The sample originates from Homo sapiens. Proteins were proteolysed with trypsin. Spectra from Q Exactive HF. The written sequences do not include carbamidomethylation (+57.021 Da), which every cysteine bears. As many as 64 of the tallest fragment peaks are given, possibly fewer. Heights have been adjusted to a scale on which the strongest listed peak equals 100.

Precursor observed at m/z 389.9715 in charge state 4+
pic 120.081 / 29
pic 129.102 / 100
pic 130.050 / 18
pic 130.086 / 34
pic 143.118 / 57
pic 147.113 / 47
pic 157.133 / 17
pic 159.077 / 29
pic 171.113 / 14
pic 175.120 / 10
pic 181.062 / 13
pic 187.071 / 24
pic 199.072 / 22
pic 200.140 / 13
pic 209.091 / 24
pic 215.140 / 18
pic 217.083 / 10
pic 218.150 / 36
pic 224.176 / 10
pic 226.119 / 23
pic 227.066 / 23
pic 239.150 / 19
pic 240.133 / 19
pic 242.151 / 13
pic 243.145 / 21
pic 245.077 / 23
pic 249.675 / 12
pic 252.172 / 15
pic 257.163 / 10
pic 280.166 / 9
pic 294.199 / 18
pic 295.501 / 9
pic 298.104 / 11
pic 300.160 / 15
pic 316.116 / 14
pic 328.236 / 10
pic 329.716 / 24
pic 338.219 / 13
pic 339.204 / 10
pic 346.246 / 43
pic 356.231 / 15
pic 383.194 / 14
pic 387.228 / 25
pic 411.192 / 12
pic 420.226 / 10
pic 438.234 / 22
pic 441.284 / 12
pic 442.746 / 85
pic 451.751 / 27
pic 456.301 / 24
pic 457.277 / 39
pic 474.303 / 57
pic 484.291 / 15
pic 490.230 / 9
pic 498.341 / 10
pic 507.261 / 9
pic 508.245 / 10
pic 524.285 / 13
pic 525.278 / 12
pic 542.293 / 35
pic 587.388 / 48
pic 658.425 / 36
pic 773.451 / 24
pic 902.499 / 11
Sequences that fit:
* NKLEGLEDALQKAK, 99%
Elemental formula: C67H117N19O23; Calculated mass: 1555.8570 Da; Matched intensity: 72%; Backbone bonds with an ion: 11 of 13; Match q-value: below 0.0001; Stretches of unproven order: N1-K2, E4-G5
Peak annotations: 129.102 is y1-H2O, 130.086 is y1-NH3, 143.118 is internal GL-CO, 147.113 is y1, 159.077 is internal EG-CO, 171.113 is internal GL, 187.071 is internal EG, 200.140 is y2-H2O, 217.083 is internal ED-CO, 218.150 is y2, 226.119 is b2-NH3, 227.066 is internal ED-H2O, 242.151 is internal LQ, 243.145 is b2, 245.077 is internal ED, 257.163 is internal QK, 294.199 is y5^2, 298.104 is internal EDA-H2O, 316.116 is internal EDA, 328.236 is a3, 329.716 is y6^2, 338.219 is b3-H2O, 339.204 is b3-NH3, 346.246 is y3, 356.231 is b3, 387.228 is y7^2, 441.284 is internal ALQK, 442.746 is y8-H2O^2, 451.751 is y8^2, 457.277 is y4-NH3, 474.303 is y4, 524.285 is b5-H2O, 542.293 is b5, 587.388 is y5, 658.425 is y6, 773.451 is y7, 902.499 is y8